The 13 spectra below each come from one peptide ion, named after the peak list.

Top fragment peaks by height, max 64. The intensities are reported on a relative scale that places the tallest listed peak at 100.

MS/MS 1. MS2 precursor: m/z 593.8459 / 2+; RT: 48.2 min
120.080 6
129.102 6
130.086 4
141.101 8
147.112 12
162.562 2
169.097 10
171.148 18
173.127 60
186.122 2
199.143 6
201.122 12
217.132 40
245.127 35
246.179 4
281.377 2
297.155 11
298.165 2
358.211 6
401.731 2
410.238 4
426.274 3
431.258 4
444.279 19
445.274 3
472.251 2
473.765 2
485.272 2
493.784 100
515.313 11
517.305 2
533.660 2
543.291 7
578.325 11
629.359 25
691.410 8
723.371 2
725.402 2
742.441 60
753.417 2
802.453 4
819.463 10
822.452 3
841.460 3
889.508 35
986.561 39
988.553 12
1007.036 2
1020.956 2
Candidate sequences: {"SLPFLNAPTVK": 0.99}
Precursor neutral mass: 1185.677 Da
Order taken from the database: S1-L2, P8-T9
Explained peaks: imm F = 120.08, y1-H2O = 129.10, y1-NH3 = 130.09, internal AP-CO = 141.10, y1 = 147.11, internal AP = 169.10, a2 = 173.13, b2 = 201.12, internal PF-CO = 217.13, internal PF = 245.13, y2 = 246.18, internal LPF = 358.21, y4 = 444.28, internal PFLN = 472.25, y9-NH3²⁺ = 485.27, y9²⁺ = 493.78, y5 = 515.31, internal PFLNA = 543.29, y6 = 629.36, y7 = 742.44, b8-H2O = 822.45, y8 = 889.51, y9 = 986.56

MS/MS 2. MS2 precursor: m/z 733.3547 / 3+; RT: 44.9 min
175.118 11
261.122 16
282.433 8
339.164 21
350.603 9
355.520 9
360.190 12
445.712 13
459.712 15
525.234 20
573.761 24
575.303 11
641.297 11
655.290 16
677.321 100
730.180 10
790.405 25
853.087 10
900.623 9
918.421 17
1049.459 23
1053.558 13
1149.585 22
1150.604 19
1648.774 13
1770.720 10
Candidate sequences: {"NAVMHHEVMPYVIPFEER": 0.90}
Protein's organism: Caenorhabditis elegans
Precursor neutral mass: 2197.042 Da
Order taken from the database: N1-V8, P14-E17
Explained peaks: y1 = 175.12, internal PY = 261.12, y5²⁺ = 339.16, internal PYV = 360.19, b8²⁺ = 459.71, b9²⁺ = 525.23, b10²⁺ = 573.76, y9²⁺ = 575.30, b11²⁺ = 655.29, y5 = 677.32, y6 = 790.41, b8 = 918.42, b9 = 1049.46, y9 = 1149.59

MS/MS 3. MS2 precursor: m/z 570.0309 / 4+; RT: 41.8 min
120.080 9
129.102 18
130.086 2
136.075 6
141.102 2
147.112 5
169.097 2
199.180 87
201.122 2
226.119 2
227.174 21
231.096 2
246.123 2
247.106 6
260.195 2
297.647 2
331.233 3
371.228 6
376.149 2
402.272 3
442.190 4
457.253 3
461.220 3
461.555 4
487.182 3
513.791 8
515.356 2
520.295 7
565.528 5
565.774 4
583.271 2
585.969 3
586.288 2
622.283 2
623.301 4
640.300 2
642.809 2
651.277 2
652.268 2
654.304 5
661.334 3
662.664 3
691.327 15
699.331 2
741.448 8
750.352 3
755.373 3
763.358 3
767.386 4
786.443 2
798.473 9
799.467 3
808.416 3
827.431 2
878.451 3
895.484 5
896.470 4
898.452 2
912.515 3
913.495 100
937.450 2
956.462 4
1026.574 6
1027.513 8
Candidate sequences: {"QYTEFVKPAFEEFC(+57.02)RPTK": 0.99}
Protein's organism: Caenorhabditis elegans
Precursor neutral mass: 2276.094 Da
Order taken from the database: Q1-Y2, T3-E4, F5-V6, A9-E11, C14-T17
Explained peaks: imm F = 120.08, y1-H2O = 129.10, y1-NH3 = 130.09, imm Y = 136.08, y1 = 147.11, b3-NH3 = 376.15, y11³⁺ = 461.22, y11³⁺ iso1 = 461.56, p-H2O⁴⁺ = 565.53, p-NH3⁴⁺ = 565.77, y14³⁺ = 585.97, y10²⁺ = 642.81, b5-H2O = 651.28, b5-NH3 = 652.27, y5 = 661.33, y16³⁺ = 662.66, y11²⁺ = 691.33, b6-H2O = 750.35, y12²⁺ = 755.37, y6 = 808.42, y14²⁺ = 878.45, y7 = 937.45

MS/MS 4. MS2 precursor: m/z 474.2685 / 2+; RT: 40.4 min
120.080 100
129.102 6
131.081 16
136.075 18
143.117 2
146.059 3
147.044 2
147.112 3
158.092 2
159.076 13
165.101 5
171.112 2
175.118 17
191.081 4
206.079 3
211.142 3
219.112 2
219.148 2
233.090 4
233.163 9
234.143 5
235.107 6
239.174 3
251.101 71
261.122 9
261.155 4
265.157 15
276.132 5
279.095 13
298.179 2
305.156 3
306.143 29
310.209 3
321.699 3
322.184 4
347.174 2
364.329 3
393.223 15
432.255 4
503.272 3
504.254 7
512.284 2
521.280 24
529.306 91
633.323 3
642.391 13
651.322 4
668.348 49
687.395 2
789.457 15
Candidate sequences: {"SAFLPSIGR": 0.99}
Protein's organism: Caenorhabditis elegans
Precursor neutral mass: 946.522 Da
Order taken from the database: S1-A2, S6-G8
Explained peaks: imm F = 120.08, a2 = 131.08, internal IG-CO = 143.12, y1-NH3 = 158.09, b2 = 159.08, internal IG = 171.11, y1 = 175.12, internal LP = 211.14, internal AF = 219.11, y5²⁺ = 265.16, b3 = 306.14, y6²⁺ = 321.70, y4 = 432.26, y5-NH3 = 512.28, y5 = 529.31, y6 = 642.39, y7 = 789.46

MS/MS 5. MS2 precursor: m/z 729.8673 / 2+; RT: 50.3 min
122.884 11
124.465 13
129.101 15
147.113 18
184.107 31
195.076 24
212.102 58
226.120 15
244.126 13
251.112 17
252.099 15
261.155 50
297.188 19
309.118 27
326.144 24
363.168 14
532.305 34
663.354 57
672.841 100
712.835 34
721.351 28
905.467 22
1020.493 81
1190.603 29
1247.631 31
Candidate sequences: {"NPGGIDEIMSAINK": 0.99}
Protein's organism: Caenorhabditis elegans
Precursor neutral mass: 1457.720 Da
Order taken from the database: E7-I8, S10-I12
Explained peaks: y1-H2O = 129.10, y1 = 147.11, a2 = 184.11, b2-NH3 = 195.08, b2 = 212.10, y2-NH3 = 244.13, b3-H2O = 251.11, b3-NH3 = 252.10, y2 = 261.16, b4-NH3 = 309.12, b4 = 326.14, y5 = 532.31, y6 = 663.35, y13²⁺ = 672.84, p-NH3²⁺ = 721.35, y8 = 905.47, y9 = 1020.49, y11 = 1190.60, y12 = 1247.63

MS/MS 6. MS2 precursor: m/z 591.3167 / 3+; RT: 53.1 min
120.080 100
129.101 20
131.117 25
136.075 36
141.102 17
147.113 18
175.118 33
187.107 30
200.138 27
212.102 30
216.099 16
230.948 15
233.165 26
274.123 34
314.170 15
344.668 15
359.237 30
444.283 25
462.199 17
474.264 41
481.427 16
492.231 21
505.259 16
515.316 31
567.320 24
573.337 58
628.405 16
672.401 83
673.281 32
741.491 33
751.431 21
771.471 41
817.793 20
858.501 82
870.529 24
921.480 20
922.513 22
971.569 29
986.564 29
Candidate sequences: {"LC(+57.02)TSPNIQSVVVDIAR": 0.99}
Protein's organism: Caenorhabditis elegans
Precursor neutral mass: 1770.928 Da
Order taken from the database: L1-C2, T3-S4, P5-I7, I14-A15
Explained peaks: y1 = 175.12, b2 = 274.12, internal VVD = 314.17, y3 = 359.24, b4 = 462.20, y4 = 474.26, y5 = 573.34, y6 = 672.40, y7 = 771.47, y8 = 858.50, y9 = 986.56

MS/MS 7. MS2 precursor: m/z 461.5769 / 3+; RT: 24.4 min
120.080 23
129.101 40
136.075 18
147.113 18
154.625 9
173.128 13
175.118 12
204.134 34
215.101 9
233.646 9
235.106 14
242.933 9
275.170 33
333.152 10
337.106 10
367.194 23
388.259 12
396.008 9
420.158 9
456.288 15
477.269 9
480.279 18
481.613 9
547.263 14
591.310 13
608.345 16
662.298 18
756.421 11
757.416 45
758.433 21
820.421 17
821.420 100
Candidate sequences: {"KDTETSLQIYGK": 0.99}
Protein's organism: Caenorhabditis elegans
Precursor neutral mass: 1381.709 Da
Order taken from the database: K1-S6
Explained peaks: y1-H2O = 129.10, imm Y = 136.08, y1 = 147.11, y2 = 204.13, y3 = 367.19, y4 = 480.28, y5-NH3 = 591.31, y5 = 608.35, b6 = 662.30

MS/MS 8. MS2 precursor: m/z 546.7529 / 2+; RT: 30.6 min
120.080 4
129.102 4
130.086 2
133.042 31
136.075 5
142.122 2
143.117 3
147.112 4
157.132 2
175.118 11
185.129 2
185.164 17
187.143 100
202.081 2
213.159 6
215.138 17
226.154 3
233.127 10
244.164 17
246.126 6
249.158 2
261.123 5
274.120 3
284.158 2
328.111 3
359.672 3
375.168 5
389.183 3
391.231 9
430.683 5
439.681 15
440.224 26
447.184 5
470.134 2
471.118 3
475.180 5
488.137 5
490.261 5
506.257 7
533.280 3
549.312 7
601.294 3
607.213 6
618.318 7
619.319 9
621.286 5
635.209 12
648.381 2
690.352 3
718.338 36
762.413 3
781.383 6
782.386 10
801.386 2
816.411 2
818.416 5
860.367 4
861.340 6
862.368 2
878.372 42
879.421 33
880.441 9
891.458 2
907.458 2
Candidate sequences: {"TIC(+57.02)PDDFPK": 0.99}
Protein's organism: Caenorhabditis elegans
Precursor neutral mass: 1091.491 Da
Order taken from the database: T1-I2
Explained peaks: imm F = 120.08, y1-H2O = 129.10, y1-NH3 = 130.09, imm C(cam) = 133.04, y1 = 147.11, a2 = 187.14, b2 = 215.14, y2-H2O = 226.15, y2 = 244.16, internal IC(+57.02)-CO = 246.13, internal IC(+57.02) = 274.12, internal PDD = 328.11, y6²⁺ = 359.67, b3 = 375.17, y3 = 391.23, y7-H2O²⁺ = 430.68, internal PDDF = 475.18, y4 = 506.26, y5 = 621.29, y6 = 718.34, y7-NH3 = 861.34, y7 = 878.37

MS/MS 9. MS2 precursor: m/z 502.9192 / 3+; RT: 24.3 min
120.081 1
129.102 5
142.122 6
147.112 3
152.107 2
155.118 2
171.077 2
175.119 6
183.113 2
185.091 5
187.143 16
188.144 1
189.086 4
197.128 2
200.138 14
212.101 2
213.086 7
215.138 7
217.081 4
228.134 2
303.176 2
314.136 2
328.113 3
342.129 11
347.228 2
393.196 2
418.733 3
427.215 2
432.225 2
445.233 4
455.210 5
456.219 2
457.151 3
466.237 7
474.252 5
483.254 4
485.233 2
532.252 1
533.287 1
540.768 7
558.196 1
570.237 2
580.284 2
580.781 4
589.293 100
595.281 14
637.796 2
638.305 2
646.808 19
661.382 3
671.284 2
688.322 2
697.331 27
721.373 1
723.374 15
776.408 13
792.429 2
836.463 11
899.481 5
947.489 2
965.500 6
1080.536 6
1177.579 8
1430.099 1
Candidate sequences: {"ITDPDELKEYQR": 0.99}
Protein's organism: Caenorhabditis elegans
Precursor neutral mass: 1505.736 Da
Order taken from the database: none
Explained peaks: y1 = 175.12, internal DP-CO = 185.09, a2 = 187.14, internal TD-CO = 189.09, b2-H2O = 197.13, internal DP = 213.09, b2 = 215.14, internal TD = 217.08, y2 = 303.18, internal TDP = 314.14, internal DPD = 328.11, internal PDE = 342.13, y9³⁺ = 393.20, y6²⁺ = 418.73, b4 = 427.22, internal PDEL = 455.21, internal DPDE = 457.15, y3 = 466.24, y7-H2O²⁺ = 474.25, y7²⁺ = 483.25, y8-NH3²⁺ = 532.25, y8²⁺ = 540.77, y9-H2O²⁺ = 580.28, y9-NH3²⁺ = 580.78, y9²⁺ = 589.29, y4 = 595.28, y10-H2O²⁺ = 637.80, y10²⁺ = 646.81, b6 = 671.28, y11-H2O²⁺ = 688.32, y11²⁺ = 697.33, y5 = 723.37, y6 = 836.46, y7-H2O = 947.49, y7 = 965.50, y8 = 1080.54, y9 = 1177.58

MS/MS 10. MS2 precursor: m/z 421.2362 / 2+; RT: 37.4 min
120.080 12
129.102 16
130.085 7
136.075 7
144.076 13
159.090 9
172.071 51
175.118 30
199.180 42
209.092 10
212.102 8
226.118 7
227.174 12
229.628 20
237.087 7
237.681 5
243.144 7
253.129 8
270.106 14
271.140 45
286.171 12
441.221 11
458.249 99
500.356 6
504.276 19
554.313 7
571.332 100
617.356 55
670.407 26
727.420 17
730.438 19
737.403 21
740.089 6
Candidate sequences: {"NGVLPWR": 0.99}
Protein's organism: Caenorhabditis elegans
Precursor neutral mass: 840.458 Da
Order taken from the database: P5-W6
Explained peaks: a2 = 144.08, imm W = 159.09, b2 = 172.07, y1 = 175.12, a3 = 243.14, b3-H2O = 253.13, b3 = 271.14, y4²⁺ = 286.17, y3-NH3 = 441.22, y3 = 458.25, y4-NH3 = 554.31, y4 = 571.33, y5 = 670.41, y6 = 727.42

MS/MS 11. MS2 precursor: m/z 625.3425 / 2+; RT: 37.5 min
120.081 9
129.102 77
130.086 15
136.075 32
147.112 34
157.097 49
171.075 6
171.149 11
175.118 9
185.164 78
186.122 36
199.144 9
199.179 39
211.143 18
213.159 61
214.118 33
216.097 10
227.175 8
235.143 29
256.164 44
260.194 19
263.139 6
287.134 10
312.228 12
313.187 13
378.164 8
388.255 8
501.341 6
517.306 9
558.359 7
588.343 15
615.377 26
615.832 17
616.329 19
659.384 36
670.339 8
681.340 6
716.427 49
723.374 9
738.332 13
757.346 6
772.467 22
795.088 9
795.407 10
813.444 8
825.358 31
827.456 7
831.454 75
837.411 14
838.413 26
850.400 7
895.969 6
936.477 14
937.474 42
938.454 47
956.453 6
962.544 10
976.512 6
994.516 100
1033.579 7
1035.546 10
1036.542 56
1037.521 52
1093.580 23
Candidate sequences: {"GVVYDTGGLQIK": 0.99}
Protein's organism: Caenorhabditis elegans
Precursor neutral mass: 1248.670 Da
Order taken from the database: G1-V2
Explained peaks: a2 = 129.10, y1-NH3 = 130.09, imm Y = 136.08, y1 = 147.11, b2 = 157.10, internal TGG = 216.10, b3 = 256.16, y2 = 260.19, internal VYD = 378.16, y3 = 388.26, y4 = 501.34, y5 = 558.36, y6 = 615.38, p-H2O²⁺ = 616.33, y7 = 716.43, y8-H2O = 813.44, y8 = 831.45, y9-H2O = 976.51, y9 = 994.52, y10 = 1093.58

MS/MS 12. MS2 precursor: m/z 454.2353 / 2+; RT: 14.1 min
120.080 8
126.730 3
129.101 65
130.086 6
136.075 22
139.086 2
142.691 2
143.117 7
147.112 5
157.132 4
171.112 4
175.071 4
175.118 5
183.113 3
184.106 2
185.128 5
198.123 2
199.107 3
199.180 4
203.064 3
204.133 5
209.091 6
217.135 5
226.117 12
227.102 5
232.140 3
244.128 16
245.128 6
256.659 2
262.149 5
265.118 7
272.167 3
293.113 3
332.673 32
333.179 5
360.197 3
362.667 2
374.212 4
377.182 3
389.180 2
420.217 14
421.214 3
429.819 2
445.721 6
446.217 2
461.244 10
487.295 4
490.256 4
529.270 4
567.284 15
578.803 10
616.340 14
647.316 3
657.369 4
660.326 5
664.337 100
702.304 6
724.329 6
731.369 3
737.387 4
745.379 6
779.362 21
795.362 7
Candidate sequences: {"KDPFSTGR": 0.99}
Protein's organism: Caenorhabditis elegans
Precursor neutral mass: 906.456 Da
Order taken from the database: S5-T6
Explained peaks: imm F = 120.08, y1 = 175.12, b2-H2O = 226.12, b2-NH3 = 227.10, y2 = 232.14, b2 = 244.13, internal PF = 245.13, y6²⁺ = 332.67, y4 = 420.22, p-NH3²⁺ = 445.72, y5 = 567.28, y6-NH3 = 647.32, y6 = 664.34, y7 = 779.36

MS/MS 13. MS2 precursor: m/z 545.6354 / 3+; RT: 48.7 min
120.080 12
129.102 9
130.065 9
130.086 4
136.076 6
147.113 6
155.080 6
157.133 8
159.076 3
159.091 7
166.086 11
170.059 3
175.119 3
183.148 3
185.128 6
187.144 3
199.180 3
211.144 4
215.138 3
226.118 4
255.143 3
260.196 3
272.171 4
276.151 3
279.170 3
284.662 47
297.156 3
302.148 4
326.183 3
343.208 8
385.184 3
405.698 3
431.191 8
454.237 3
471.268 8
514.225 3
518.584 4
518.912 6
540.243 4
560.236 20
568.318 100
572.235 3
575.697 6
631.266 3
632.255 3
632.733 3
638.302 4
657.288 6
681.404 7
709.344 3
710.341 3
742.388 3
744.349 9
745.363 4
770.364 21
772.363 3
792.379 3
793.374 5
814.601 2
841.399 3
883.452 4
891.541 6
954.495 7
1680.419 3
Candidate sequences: {"IAPGFEEPLIPQAPR": 0.99}
Precursor neutral mass: 1633.884 Da
Order taken from the database: I1-A2, P3-E7
Explained peaks: imm F = 120.08, internal PG = 155.08, a2 = 157.13, y1 = 175.12, internal PL-CO = 183.15, b2 = 185.13, internal PL = 211.14, internal PQ = 226.12, y2-NH3 = 255.14, y2 = 272.17, y5-NH3²⁺ = 276.15, y5²⁺ = 284.66, internal PQA = 297.16, internal PGF = 302.15, y3-NH3 = 326.18, y3 = 343.21, internal PGFE = 431.19, y4-NH3 = 454.24, y4 = 471.27, internal PGFEE = 560.24, y5 = 568.32, internal PGFEEP = 657.29, y6 = 681.40, b7 = 744.35, b8 = 841.40, y8 = 891.54, b9 = 954.50

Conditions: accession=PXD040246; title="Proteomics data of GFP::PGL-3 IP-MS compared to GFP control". Source species: Caenorhabditis elegans. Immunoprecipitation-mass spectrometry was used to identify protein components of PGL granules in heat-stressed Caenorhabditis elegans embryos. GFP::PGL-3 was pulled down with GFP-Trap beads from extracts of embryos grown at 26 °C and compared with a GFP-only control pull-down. Conditions of this sample: material: embryos; treatment: heat stress (26 °C); extract: GFP-Trap immunoprecipitation. Proteins were cut into peptides with trypsin. Instrument: Orbitrap Exploris 480, HCD.